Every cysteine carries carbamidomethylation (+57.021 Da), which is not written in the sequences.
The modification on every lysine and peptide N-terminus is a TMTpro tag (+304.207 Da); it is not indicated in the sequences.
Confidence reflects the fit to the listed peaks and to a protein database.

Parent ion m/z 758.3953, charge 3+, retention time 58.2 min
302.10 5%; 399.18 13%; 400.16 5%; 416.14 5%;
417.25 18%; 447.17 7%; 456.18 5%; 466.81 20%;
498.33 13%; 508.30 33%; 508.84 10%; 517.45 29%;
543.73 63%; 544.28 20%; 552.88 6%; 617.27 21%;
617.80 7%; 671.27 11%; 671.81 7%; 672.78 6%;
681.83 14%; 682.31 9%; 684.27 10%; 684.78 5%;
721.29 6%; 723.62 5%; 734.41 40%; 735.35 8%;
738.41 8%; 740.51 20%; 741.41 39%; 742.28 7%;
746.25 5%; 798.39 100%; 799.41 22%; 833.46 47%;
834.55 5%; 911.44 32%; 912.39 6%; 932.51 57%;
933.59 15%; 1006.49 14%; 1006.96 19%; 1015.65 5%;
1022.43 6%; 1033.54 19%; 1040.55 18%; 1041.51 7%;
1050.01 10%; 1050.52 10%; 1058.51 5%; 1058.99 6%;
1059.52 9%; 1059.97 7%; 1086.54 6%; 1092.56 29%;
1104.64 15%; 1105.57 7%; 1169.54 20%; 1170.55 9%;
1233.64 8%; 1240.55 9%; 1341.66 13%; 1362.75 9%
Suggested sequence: AATGEVVTAEELGGGEVHSR
Probability correct: 99%
PTMs: only the fixed ones
Precursor mass error: +0.9 ppm
Explained intensity: 70%
Cleavages seen: 14 of 19
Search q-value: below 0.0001
Neutral mass: 2272.164 Da
Order not fixed by the main ion series: A1-E5, G15-E16
Identified fragments: 399.18: y3+ | 400.16: y3+ isotope | 417.25: b6++ | 456.18: y9++ | 466.81: b7++ | 498.33: y4+ | 517.45: b8++ | 617.27: b10++ | 671.27: y13++ | 681.83: b11++ | 684.27: y6+ | 734.41: b5+ | 735.35: b5+ isotope | 738.41: b12++ | 741.41: y7+ | 742.28: y7+ isotope | 798.39: y8+ | 799.41: y8+ isotope | 833.46: b6+ | 834.55: b6+ isotope | 911.44: y9+ | 912.39: y9+ isotope | 932.51: b7+ | 933.59: b7+ isotope | 1006.96: b18++ | 1015.65: b8-H2O+ | 1033.54: b8+ | 1040.55: y10+ | 1041.51: y10+ isotope | 1050.52: b19++ | 1086.54: b9-H2O+ | 1104.64: b9+ | 1105.57: b9+ isotope | 1169.54: y11+ | 1170.55: y11+ isotope | 1233.64: b10+ | 1240.55: y12+ | 1341.66: y13+ | 1362.75: b11+

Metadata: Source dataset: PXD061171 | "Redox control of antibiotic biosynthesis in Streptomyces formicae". The origin of the sample is Streptomyces formicae. The protein sample was treated with trypsin for digestion. Recorded with CID fragmentation (instrument: Orbitrap Eclipse). Expect fragment mass errors of up to 0.5 m/z.